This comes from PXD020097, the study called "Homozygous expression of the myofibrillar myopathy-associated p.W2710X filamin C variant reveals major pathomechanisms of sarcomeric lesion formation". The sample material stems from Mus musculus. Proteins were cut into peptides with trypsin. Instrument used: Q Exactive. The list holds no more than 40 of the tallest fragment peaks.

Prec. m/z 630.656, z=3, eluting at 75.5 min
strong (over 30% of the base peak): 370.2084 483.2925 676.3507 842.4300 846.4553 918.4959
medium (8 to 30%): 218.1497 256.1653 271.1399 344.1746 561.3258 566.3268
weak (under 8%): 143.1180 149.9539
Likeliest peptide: (fo)-VKNLTEEMAGLDETIAK (fairly confident); or VK(fo)NLTEEMAGLDETIAK (doubtful)
These differ only in where the modification sits.
Mods: formylation on the N-terminus
Calculated mass: 1888.9452 Da
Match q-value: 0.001
Labelled peaks, taking the likeliest candidate: {"y2": 218.15, "b2": 256.17, "b3": 370.21, "b4": 483.29, "y5": 561.33, "b5-18": 566.33, "y6": 676.35, "b7": 842.43, "y8": 846.46}